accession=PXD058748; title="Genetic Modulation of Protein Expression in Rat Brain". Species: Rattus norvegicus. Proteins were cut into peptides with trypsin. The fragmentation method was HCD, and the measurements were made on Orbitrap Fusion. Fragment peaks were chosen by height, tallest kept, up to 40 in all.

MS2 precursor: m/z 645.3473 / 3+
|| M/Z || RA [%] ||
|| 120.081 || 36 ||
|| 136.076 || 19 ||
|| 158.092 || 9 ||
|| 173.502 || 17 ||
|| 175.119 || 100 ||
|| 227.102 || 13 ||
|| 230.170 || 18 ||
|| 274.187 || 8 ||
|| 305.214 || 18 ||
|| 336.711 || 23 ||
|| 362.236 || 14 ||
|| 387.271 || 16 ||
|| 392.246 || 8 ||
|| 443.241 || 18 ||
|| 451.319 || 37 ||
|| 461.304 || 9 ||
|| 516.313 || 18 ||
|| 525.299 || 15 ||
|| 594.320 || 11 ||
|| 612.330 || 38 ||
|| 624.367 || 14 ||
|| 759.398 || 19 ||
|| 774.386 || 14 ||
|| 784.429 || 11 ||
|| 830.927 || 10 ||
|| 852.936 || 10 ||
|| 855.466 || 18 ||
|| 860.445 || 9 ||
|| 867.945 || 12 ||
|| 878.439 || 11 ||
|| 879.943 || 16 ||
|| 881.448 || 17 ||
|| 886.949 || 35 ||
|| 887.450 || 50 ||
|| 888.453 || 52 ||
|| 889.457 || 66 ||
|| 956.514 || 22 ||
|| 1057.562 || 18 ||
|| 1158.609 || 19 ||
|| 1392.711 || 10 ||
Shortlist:
1. (tmtpro)-GYSFTTTAEREIVR (99%)
Chemical formula: C79[13C]7H137N21[15N]2O27
Calculated mass: 1933.0230 Da
Explained intensity: 54%
Cleavages seen: 10 of 13
Order not shown by the fragments: T6-E9
Peak assignments: {"120.081": "imm(F)", "136.076": "imm(Y)", "158.092": "y1-NH3+", "175.119": "y1+", "274.187": "y2+", "305.214": "tag ion", "336.711": "y5++", "362.236": "b1+", "387.271": "y3+", "516.313": "y4+", "525.299": "b2+", "594.320": "b3-H2O+", "612.330": "b3+", "759.398": "b4+", "774.386": "b11++", "784.429": "y6-NH3+", "830.927": "b12++", "855.466": "y7-NH3+", "860.445": "b5+", "956.514": "y8-NH3+", "1057.562": "y9-NH3+", "1158.609": "y10-NH3+", "1392.711": "y12-NH3+"}